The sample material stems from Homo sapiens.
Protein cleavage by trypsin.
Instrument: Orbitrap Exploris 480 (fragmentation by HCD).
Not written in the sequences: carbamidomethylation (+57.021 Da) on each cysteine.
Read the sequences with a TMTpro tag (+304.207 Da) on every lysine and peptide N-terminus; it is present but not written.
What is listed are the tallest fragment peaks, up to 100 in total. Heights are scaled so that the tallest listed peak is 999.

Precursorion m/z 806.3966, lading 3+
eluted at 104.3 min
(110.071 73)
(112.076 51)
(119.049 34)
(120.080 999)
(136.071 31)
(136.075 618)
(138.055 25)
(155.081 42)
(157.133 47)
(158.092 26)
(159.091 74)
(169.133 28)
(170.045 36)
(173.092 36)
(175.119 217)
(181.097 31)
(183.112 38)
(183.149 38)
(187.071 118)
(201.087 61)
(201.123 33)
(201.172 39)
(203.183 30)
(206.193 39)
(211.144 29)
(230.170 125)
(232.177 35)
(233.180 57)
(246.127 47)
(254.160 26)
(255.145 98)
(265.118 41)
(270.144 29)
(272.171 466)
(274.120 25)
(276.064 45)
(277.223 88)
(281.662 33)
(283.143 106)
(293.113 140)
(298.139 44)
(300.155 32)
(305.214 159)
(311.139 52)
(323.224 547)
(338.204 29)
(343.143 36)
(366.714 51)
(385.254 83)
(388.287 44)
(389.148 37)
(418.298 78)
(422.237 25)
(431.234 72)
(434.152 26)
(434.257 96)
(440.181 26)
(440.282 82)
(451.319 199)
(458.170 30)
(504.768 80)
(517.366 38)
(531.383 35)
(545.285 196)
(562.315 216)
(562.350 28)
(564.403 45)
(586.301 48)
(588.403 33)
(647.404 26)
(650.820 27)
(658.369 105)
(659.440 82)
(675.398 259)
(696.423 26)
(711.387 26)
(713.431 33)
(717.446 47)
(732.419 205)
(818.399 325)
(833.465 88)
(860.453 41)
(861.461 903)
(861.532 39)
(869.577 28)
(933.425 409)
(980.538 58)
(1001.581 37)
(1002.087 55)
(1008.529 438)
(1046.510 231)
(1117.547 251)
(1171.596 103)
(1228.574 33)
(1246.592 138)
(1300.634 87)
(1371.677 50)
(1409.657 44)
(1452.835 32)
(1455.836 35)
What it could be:
* EQLGEFYEALDCLCIPR [99%]
Formula: C100[13C]7H166N24[15N]2O33S2; Intensity explained: 72%; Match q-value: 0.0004; Precursor neutral mass: 2416.168 Da; Order taken from the database: none
Annotated peaks: 175.119 = y1; 272.171 = y2; 385.254 = y3; 545.285 = y4; 658.369 = y5; 818.399 = y6; 933.425 = y7; 1046.510 = y8; 1117.547 = y9; 1246.592 = y10; 1409.657 = y11; 434.257 = b1; 562.315 = b2; 675.398 = b3; 732.419 = b4; 861.461 = b5; 1008.529 = b6; 1171.596 = b7; 1300.634 = b8; 1371.677 = b9; 158.092 = y1-NH3; 254.160 = y2-H2O; 255.145 = y2-NH3; 1228.574 = y10-H2O; 647.404 = a3; 833.465 = a5; 980.538 = a6; 173.092 = EA-CO internal; 183.149 = IP-CO internal; 187.071 = GE internal; 201.087 = EA internal; 211.144 = IP internal; 246.127 = CL-CO internal; 265.118 = YE-CO internal; 274.120 = CL internal; 276.064 = DC internal; 283.143 = FY-CO internal; 293.113 = YE internal; 300.155 = LGE internal; 311.139 = FY internal; 389.148 = LDC internal; 434.152 = CLC internal; 440.181 = EFY internal; 120.080 = imm. F; 136.075 = imm. Y; 305.214 = whole tag